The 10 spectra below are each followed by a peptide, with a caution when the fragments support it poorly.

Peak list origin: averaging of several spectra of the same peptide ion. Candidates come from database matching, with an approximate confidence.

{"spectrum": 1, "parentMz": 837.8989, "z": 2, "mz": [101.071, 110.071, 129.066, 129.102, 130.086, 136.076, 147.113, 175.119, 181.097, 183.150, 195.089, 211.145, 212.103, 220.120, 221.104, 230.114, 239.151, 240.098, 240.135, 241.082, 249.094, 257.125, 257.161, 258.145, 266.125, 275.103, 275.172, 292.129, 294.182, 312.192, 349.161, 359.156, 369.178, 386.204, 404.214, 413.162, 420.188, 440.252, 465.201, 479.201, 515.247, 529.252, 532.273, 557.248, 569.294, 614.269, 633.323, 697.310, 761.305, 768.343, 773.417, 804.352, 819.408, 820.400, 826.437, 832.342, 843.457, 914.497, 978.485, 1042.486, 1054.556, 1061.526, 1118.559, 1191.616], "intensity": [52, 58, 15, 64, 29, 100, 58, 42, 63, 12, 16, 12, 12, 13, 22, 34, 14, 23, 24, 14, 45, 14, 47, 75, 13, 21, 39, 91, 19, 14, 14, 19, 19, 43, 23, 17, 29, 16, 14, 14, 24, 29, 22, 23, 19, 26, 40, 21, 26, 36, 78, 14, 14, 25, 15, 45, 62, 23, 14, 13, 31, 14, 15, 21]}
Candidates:
- YQQHGM(ox)APLTQEQK - 99%
Molecular formula: C71H111N21O24S | Intensity explained: 77%
Peaks accounted for:
m/z 101.071: imm Q
m/z 110.071: imm H
m/z 129.102: y1-H2O
m/z 130.086: y1-NH3
m/z 136.076: imm Y
m/z 147.113: y1
m/z 183.150: int(PL-CO)
m/z 195.089: int(HG)
m/z 211.145: int(PL)
m/z 212.103: int(TQ-H2O)
m/z 230.114: int(TQ)
m/z 257.125: int(QQ)
m/z 257.161: y2-H2O
m/z 258.145: y2-NH3
m/z 266.125: int(QH)
m/z 275.103: b2-NH3
m/z 275.172: y2
m/z 292.129: b2
m/z 294.182: int(PLT-H2O)
m/z 312.192: int(PLT)
m/z 359.156: int(TQE)
m/z 386.204: y3-H2O
m/z 404.214: y3
m/z 413.162: int(HGM(ox)A)
m/z 420.188: b3
m/z 440.252: int(PLTQ)
m/z 465.201: b8²⁺
m/z 515.247: y4-NH3
m/z 529.252: a4
m/z 532.273: y4
m/z 557.248: b4
m/z 569.294: int(PLTQE)
m/z 614.269: b5
m/z 633.323: y5
m/z 697.310: b6-CH4SO
m/z 761.305: b6
m/z 768.343: b7-CH4SO
m/z 804.352: a7
m/z 826.437: y7-NH3
m/z 832.342: b7
m/z 843.457: y7
m/z 914.497: y8
m/z 978.485: b9-CH4SO
m/z 1042.486: b9
m/z 1054.556: y10-CH4SO
m/z 1061.526: y9
m/z 1118.559: y10
m/z 1191.616: y11-CH4SO

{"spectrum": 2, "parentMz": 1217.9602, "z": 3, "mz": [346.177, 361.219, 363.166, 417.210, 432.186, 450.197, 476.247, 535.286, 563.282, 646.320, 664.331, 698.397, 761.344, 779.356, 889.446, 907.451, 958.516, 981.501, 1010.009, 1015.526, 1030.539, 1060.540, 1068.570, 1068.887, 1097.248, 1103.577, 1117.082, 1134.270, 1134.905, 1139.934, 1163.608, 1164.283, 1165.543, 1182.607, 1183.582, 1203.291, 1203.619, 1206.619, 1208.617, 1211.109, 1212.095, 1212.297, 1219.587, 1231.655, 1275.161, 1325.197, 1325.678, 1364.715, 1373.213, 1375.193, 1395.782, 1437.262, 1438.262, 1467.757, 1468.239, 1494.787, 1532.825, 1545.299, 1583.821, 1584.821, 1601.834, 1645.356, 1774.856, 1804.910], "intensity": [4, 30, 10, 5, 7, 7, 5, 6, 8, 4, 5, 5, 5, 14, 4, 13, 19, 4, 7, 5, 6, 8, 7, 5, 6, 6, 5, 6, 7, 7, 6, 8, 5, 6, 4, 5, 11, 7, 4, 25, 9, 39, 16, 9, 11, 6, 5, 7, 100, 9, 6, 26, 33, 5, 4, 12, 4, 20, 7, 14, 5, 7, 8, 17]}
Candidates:
- YAQSLTDKPVKGMLTGPVTILC(cam)WSFPREDVSR - 90%
Molecular formula: C163H259N43O48S2 | Intensity explained: 64%
Peaks accounted for:
m/z 346.177: int(MLT)
m/z 361.219: y3
m/z 363.166: b3
m/z 432.186: b4-H2O
m/z 450.197: b4
m/z 476.247: y4
m/z 535.286: a5
m/z 563.282: b5
m/z 646.320: b6-H2O
m/z 664.331: b6
m/z 761.344: b7-H2O
m/z 779.356: b7
m/z 889.446: b8-H2O
m/z 907.451: b8
m/z 981.501: y16²⁺
m/z 1010.009: y17²⁺
m/z 1060.540: y18²⁺
m/z 1097.248: y29³⁺
m/z 1103.577: b10
m/z 1117.082: y19²⁺
m/z 1139.934: y30³⁺
m/z 1163.608: y31³⁺
m/z 1182.607: y20²⁺
m/z 1211.109: y21²⁺
m/z 1212.297: precursor-NH3³⁺
m/z 1231.655: b11
m/z 1275.161: y22²⁺
m/z 1364.715: y24-NH3²⁺
m/z 1373.213: y24²⁺
m/z 1437.262: y25²⁺
m/z 1494.787: y26²⁺
m/z 1532.825: b14
m/z 1545.299: y27²⁺
m/z 1601.834: y28²⁺
m/z 1645.356: y29²⁺

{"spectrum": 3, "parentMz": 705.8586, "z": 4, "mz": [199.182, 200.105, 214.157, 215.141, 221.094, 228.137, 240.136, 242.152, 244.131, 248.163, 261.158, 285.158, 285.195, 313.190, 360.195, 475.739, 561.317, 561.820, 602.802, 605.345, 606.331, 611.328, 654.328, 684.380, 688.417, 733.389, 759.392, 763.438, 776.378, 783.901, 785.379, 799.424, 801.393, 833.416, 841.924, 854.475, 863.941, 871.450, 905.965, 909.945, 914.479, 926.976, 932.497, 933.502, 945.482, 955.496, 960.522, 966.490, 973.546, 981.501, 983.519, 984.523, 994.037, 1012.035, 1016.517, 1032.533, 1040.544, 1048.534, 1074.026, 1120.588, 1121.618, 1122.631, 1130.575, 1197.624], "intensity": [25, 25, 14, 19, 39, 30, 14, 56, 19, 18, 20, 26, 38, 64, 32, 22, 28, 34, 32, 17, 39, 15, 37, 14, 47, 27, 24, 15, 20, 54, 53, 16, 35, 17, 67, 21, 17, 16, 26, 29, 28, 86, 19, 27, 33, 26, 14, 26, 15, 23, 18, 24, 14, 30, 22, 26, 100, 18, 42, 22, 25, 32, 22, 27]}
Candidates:
- YGVQLIDAAYETHEEKGEVPVMITK - 90%
Molecular formula: C126H198N30O41S | Intensity explained: 21%
Peaks accounted for:
m/z 221.094: b2
m/z 248.163: y2
m/z 285.158: int(GVQ)
m/z 561.317: b5
m/z 654.328: y17³⁺
m/z 688.417: y6
m/z 799.424: y14²⁺
m/z 863.941: y15²⁺
m/z 914.479: b9-NH3
m/z 945.482: y16²⁺
m/z 973.546: y9
m/z 1016.517: y18²⁺
m/z 1074.026: y19²⁺
m/z 1130.575: y20²⁺

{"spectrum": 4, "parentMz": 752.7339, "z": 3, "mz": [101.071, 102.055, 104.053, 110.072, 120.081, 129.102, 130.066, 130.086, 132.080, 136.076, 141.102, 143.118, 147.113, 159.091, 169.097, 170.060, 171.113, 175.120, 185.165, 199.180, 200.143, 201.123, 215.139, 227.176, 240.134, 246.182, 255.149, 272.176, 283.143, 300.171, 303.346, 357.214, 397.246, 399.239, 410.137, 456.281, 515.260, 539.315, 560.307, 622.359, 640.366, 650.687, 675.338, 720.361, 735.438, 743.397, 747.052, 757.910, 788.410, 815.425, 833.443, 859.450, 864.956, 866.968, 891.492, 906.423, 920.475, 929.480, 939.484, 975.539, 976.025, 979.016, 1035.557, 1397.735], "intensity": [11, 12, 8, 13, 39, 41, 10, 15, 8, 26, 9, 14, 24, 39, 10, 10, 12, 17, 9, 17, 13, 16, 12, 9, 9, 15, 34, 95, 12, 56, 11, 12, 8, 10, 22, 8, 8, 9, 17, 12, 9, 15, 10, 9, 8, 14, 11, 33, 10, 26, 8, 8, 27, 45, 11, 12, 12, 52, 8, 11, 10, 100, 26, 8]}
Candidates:
- WLVEVDGSRIEIALDQGEVK - 99%
Molecular formula: C100H162N26O33 | Intensity explained: 55%
Peaks accounted for:
m/z 101.071: imm Q
m/z 102.055: imm E
m/z 129.102: y1-H2O
m/z 130.086: y1-NH3
m/z 147.113: y1
m/z 159.091: imm W
m/z 246.182: y2
m/z 272.176: a2
m/z 300.171: b2
m/z 357.214: y3-H2O
m/z 399.239: b3
m/z 560.307: y5
m/z 675.338: y6
m/z 747.052: precursor-NH3³⁺
m/z 757.910: y14²⁺
m/z 788.410: y7
m/z 815.425: y15²⁺
m/z 859.450: y8
m/z 864.956: y16²⁺
m/z 920.475: y17-H2O²⁺
m/z 929.480: y17²⁺
m/z 979.016: y18²⁺
m/z 1035.557: y19²⁺
m/z 1397.735: b12

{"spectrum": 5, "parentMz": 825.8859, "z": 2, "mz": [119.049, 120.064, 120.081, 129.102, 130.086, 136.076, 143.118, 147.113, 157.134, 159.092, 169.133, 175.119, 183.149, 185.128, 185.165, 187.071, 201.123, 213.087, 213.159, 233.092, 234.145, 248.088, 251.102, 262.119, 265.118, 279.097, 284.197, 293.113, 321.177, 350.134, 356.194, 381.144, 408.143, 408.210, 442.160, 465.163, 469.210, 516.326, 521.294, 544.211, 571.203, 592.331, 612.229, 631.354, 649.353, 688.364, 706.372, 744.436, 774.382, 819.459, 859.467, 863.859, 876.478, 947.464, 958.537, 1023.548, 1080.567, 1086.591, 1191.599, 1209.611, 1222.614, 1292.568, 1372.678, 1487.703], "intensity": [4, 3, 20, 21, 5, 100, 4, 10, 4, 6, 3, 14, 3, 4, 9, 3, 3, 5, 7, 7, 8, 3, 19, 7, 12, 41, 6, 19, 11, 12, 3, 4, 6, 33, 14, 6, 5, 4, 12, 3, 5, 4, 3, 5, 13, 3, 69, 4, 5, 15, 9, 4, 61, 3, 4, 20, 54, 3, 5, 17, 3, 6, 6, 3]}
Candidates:
- YDYEGFGIGGAISSSK - 99%
Molecular formula: C74H107N17O26 | Intensity explained: 82%
Peaks accounted for:
m/z 120.081: imm F
m/z 129.102: y1-H2O
m/z 130.086: y1-NH3
m/z 136.076: imm Y
m/z 147.113: y1
m/z 157.134: int(AI-CO)
m/z 185.128: int(AI)
m/z 187.071: int(EG)
m/z 201.123: int(IS)
m/z 234.145: y2
m/z 251.102: a2
m/z 262.119: int(GFG)
m/z 265.118: int(YE-CO)
m/z 279.097: b2
m/z 293.113: int(YE)
m/z 321.177: y3
m/z 350.134: int(YEG)
m/z 408.143: int(DYE)
m/z 408.210: y4
m/z 442.160: b3
m/z 465.163: int(DYEG)
m/z 521.294: y5
m/z 571.203: b4
m/z 592.331: y6
m/z 649.353: y7
m/z 688.364: y8-H2O
m/z 706.372: y8
m/z 819.459: y9
m/z 876.478: y10
m/z 1023.548: y11
m/z 1080.567: y12
m/z 1191.599: y13-H2O
m/z 1209.611: y13
m/z 1372.678: y14
m/z 1487.703: y15

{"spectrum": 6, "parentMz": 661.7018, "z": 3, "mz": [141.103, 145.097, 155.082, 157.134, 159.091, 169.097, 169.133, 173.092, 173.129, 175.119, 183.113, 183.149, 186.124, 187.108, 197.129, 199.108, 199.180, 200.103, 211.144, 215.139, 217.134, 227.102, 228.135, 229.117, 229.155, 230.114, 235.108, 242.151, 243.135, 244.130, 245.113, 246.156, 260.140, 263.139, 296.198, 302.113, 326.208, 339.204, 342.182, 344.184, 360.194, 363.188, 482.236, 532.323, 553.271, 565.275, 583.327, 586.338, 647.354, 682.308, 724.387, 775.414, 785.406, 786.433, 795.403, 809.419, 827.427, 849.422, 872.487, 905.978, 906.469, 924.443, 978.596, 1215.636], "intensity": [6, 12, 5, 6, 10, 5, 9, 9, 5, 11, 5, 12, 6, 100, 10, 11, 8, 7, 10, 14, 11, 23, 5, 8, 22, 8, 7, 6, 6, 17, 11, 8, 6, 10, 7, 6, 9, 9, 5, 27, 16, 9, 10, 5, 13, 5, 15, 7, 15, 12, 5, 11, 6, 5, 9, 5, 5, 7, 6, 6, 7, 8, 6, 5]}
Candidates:
- YAGSLGPLLSQQLIAQGVPA - 60%
Peaks accounted for:
m/z 169.097: y2-H2O
m/z 187.108: y2
m/z 235.108: b2
m/z 872.487: b9
m/z 1215.636: b12

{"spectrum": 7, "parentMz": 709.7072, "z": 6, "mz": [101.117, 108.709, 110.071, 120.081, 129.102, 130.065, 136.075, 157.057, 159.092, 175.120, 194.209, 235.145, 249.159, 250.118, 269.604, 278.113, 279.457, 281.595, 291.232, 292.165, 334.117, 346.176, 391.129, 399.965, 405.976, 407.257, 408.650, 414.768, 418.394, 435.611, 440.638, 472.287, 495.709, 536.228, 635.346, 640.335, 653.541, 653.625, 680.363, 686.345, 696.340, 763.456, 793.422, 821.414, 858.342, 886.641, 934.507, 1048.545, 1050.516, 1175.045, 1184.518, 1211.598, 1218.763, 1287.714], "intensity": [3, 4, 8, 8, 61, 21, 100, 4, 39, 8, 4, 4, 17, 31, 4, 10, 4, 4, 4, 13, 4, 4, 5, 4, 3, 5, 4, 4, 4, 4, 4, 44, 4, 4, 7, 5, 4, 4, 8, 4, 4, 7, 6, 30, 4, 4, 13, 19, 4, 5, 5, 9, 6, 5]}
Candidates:
- YKTIEWLNYIATELHKGFTPLFRPDTPEEYKPTVR - 90%
Molecular formula: C200H298N48O55 | Intensity explained: 59%
Peaks accounted for:
m/z 110.071: imm H
m/z 120.081: imm F
m/z 136.075: imm Y
m/z 159.092: imm W
m/z 175.120: y1
m/z 250.118: int(NY-CO)
m/z 278.113: int(NY)
m/z 292.165: b2
m/z 346.176: int(FTP)
m/z 472.287: y4
m/z 635.346: b5
m/z 763.456: y6
m/z 793.422: y20³⁺
m/z 821.414: b6
m/z 934.507: b7
m/z 1048.545: b8
m/z 1211.598: b9

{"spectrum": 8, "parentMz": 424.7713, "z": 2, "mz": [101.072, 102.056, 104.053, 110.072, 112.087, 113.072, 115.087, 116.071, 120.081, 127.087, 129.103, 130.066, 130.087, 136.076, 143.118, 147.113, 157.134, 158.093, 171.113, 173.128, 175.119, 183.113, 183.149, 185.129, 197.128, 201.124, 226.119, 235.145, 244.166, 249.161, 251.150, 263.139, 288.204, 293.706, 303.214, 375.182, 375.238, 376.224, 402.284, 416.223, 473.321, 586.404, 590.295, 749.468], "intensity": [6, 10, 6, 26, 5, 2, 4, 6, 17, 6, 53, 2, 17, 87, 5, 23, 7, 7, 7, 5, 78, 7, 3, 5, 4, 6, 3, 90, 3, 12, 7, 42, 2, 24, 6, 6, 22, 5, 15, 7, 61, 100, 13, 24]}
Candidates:
- VYLAVKR - 99%
Molecular formula: C40H69N11O9 | Intensity explained: 70%
Peaks accounted for:
m/z 112.087: imm R-NH3
m/z 136.076: imm Y
m/z 143.118: int(AV-CO)
m/z 157.134: int(LA-CO)
m/z 158.093: y1-NH3
m/z 171.113: int(AV)
m/z 175.119: y1
m/z 185.129: int(LA)
m/z 235.145: a2
m/z 263.139: b2
m/z 293.706: y5²⁺
m/z 303.214: y2
m/z 375.238: y6²⁺
m/z 376.224: b3
m/z 402.284: y3
m/z 473.321: y4
m/z 586.404: y5
m/z 749.468: y6

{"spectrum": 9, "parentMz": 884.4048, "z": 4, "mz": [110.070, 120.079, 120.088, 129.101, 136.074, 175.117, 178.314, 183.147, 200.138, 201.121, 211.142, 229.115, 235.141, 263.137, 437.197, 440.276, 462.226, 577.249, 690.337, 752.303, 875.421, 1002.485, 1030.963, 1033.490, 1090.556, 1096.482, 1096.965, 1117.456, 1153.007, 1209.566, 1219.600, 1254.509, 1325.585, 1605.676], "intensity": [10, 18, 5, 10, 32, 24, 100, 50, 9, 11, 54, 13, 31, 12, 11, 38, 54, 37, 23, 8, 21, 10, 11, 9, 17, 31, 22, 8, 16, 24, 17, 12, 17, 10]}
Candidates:
- YVNDNLDEGPIIMQDVIHVDHTYTAEDMMR - 90%
Molecular formula: C151H232N40O52S3 | Intensity explained: 34%
Peaks accounted for:
m/z 110.070: imm H
m/z 136.074: imm Y
m/z 175.117: y1
m/z 235.141: a2
m/z 263.137: b2
m/z 437.197: y3
m/z 752.303: y6
m/z 1030.963: y17²⁺
m/z 1033.490: b27³⁺
m/z 1096.482: y18²⁺
m/z 1117.456: b10
m/z 1153.007: y19²⁺
m/z 1209.566: b21²⁺
m/z 1254.509: y10
m/z 1325.585: b12-H2O
m/z 1605.676: y13

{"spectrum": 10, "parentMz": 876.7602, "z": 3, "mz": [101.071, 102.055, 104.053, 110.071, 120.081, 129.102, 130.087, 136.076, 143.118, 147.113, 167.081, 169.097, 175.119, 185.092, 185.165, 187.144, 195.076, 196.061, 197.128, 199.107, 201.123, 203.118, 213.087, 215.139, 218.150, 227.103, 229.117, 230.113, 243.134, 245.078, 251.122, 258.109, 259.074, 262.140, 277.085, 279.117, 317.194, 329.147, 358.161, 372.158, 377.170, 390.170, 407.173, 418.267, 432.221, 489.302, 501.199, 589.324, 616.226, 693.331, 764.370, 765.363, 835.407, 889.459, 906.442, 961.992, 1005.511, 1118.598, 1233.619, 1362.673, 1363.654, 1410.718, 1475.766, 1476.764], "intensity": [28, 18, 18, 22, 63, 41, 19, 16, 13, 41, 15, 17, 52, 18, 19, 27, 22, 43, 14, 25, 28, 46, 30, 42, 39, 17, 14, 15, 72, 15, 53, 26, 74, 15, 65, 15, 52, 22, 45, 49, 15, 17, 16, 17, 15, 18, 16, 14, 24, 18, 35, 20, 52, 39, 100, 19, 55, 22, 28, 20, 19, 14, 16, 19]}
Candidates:
- FMQEAVPEGTGAMAAIIGLDDASIAK and a sodium ion in place of a proton (+21.982 Da), position not fixed by the fragments - 90%
Peaks accounted for:
m/z 101.071: imm Q
m/z 102.055: imm E
m/z 104.053: imm M
m/z 120.081: imm F
m/z 129.102: y1-H2O
m/z 130.087: y1-NH3
m/z 147.113: y1
m/z 201.123: y2-NH3
m/z 218.150: y2
m/z 251.122: a2
m/z 279.117: b2
m/z 407.173: b3
m/z 418.267: y4
m/z 489.302: y5
m/z 1410.718: y14

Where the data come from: Organism of origin: Escherichia coli. The data were collected using HCD fragmentation.